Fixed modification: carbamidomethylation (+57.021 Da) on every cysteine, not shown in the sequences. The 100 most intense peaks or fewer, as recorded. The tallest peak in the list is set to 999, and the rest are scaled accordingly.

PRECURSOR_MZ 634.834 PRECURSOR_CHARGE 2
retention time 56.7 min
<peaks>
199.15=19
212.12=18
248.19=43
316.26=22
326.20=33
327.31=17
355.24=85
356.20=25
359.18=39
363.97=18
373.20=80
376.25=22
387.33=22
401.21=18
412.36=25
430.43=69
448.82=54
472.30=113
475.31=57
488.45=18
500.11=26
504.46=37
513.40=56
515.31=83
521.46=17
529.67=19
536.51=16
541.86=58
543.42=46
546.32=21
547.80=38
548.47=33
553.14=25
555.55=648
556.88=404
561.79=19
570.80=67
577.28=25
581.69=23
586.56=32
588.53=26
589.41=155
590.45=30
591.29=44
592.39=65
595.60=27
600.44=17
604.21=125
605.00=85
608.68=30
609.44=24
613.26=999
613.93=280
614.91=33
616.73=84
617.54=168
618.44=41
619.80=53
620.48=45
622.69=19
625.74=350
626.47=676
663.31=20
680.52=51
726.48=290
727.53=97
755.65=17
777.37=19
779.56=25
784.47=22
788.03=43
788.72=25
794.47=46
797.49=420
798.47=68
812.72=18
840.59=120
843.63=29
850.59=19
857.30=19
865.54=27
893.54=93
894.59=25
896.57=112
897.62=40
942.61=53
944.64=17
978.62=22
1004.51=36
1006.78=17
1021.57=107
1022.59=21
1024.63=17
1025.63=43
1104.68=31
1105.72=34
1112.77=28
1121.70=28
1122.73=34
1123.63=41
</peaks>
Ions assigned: y2 +TK at 248.19, y3 +Q at 376.25, y4 +V at 475.31, y5 +N at 589.41, y6 +H at 726.48, y7 +A at 797.49, y8 +V at 896.57, y8^2 at 448.82, y9 +E at 1025.63, y10^2 +S at 556.88, b3 +(carb)-ISE at 373.20, b4 +V at 472.30, b5 +A at 543.42, b6 +H at 680.52, b7 +N at 794.47, b8 +V at 893.54, b9 +Q at 1021.57, b10 +T at 1122.73, y7-18 at 779.56, b3-18 at 355.24, b9-17 at 1004.51, b10-18 at 1104.68, a5 at 515.31, a8 at 865.54, parent-18^2 at 625.74, b3-18 M+1 at 356.20, y5 M+1 at 590.45, y6 M+1 at 727.53, y7 M+1 at 798.47, b8 M+1 at 894.59, y8 M+1 at 897.62, b9 M+1 at 1022.59
ID: (carb)-ISEVAHNVQTK [85%]
Mods: carbamylation on the N-terminus | Molecular formula: C53H89N17O19 | Share of listed intensity explained: 39% | Cleavages seen: 10 of 10 | Organism: Bacillus subtilis | Residues the ladder does not order: none

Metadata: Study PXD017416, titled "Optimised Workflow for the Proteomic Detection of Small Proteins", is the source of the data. Sample organism: Bacillus subtilis subsp. subtilis str. 168. Sample details: strain: 168 trp+; material: cells; extract: Lys-C digest; method: LTQ Orbitrap Elite, CID. The experiment used CID for fragmentation. Fragment tolerance: 0.5 m/z.